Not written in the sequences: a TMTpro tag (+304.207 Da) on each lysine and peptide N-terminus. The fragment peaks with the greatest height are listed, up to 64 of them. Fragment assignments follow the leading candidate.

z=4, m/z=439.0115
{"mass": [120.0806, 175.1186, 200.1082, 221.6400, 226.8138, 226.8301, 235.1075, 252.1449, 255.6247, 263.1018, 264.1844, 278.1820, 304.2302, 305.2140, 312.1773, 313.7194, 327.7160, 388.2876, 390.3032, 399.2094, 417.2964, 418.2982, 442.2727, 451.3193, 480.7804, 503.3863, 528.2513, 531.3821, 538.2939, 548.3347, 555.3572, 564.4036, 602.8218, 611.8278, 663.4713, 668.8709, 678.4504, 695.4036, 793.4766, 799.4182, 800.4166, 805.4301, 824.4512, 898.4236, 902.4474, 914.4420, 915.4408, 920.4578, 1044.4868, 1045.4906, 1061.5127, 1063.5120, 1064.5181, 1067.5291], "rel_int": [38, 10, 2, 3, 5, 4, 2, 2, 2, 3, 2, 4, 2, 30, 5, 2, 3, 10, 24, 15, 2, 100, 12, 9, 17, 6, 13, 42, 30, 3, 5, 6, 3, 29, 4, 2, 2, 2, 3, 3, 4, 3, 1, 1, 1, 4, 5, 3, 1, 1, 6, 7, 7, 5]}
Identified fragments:
120.0806  imm F
175.1186  y1
200.1082  y3²⁺
235.1075  internal FD-CO
255.6247  y4-H2O²⁺
263.1018  internal FD
305.2140  cleaved tag
312.1773  y2
390.3032  a1
399.2094  y3
418.2982  b1
480.7804  y5²⁺
503.3863  a2
528.2513  y4
531.3821  b2
538.2939  y6²⁺
548.3347  internal DK
602.8218  y7-H2O²⁺
611.8278  y7²⁺
678.4504  b3
695.4036  internal FDK
793.4766  b4
824.4512  internal FDKE
Assignment: LIFDKESHR (very strong)
Modifications: only the fixed ones
Chemical formula: C67[13C]14H131N17[15N]4O21
Precursor mass error: -0.6 ppm
Intensity explained: 75%
Backbone bonds with an ion: 8 of 8
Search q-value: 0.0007
Residues whose order the peaks leave open: none

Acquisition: The proteins had been digested by trypsin. The data come from Orbitrap Fusion Lumos.